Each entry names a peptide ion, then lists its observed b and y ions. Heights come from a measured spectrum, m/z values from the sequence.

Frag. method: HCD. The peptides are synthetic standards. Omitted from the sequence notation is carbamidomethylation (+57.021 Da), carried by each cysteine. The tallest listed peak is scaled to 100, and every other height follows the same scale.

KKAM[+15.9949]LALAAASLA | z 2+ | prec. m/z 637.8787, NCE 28
203.139(44) [y2+]
257.197(2) [b2+]
290.171(16) [y3+]
328.234(1) [b3+]
361.208(7) [y4+]
386.741(1) [b7++]
422.260(14) [b8++]
432.245(4) [y5+]
457.778(29) [b9++]
475.270(3) [b4+]
493.297(41) [b10++]
503.282(3) [y6+]
536.813(100) [b11++]
588.354(6) [b5+]
593.355(53) [b12++]
616.366(2) [y7+]
659.391(10) [b6+]
772.475(14) [b7+]
843.512(14) [b8+]
914.549(17) [b9+]
985.586(27) [b10+]
1072.618(34) [b11+]

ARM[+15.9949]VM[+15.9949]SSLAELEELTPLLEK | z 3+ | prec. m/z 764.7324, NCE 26
147.113(15) [y1+]
276.155(15) [y2+]
389.239(14) [y3+]
398.178(5) [b7++]
454.720(12) [b8++]
490.239(35) [b9++]
502.324(3) [y4+]
536.300(3) [y9++]
554.760(90) [b10++]
599.376(100) [y5+]
611.302(31) [b11++]
621.285(4) [b5+]
675.823(38) [b12++]
700.424(98) [y6+]
740.345(42) [b13++]
795.349(12) [b7+]
796.887(10) [b14++]
813.508(56) [y7+]
847.410(23) [b15++]
908.433(27) [b8+]
942.551(62) [y8+]
979.470(26) [b9+]
1033.026(14) [y18++]
1071.593(65) [y9+]
1108.513(53) [b10+]
1184.677(17) [y10+]
1221.597(13) [b11+]
1384.757(4) [y12+]

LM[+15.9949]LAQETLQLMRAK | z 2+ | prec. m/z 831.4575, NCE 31
147.113(41) [y1+]
261.127(100) [b2+]
374.211(41) [b3+]
374.251(31) [y3+]
445.248(21) [b4+]
609.337(14) [y10++]
618.376(25) [y5+]
701.398(46) [y12++]
774.915(42) [y13++]
859.518(26) [y7+]
960.566(49) [y8+]
1089.609(55) [y9+]
1217.667(88) [y10+]
1288.704(74) [y11+]
1401.788(59) [y12+]

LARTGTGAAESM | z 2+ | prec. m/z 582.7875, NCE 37
150.058(100) [y1+]
185.128(3) [b2+]
237.090(96) [y2+]
329.188(4) [b7++]
341.230(10) [b3+]
364.706(7) [b8++]
366.133(1) [y3+]
400.225(3) [b9++]
442.277(3) [b4+]
499.299(3) [b5+]
508.262(1) [b11++]
600.346(8) [b6+]
657.368(31) [b7+]
728.405(88) [b8+]
799.442(85) [b9+]
928.485(85) [b10+]
980.447(4) [y10+]
1015.517(11) [b11+]
1051.484(3) [y11+]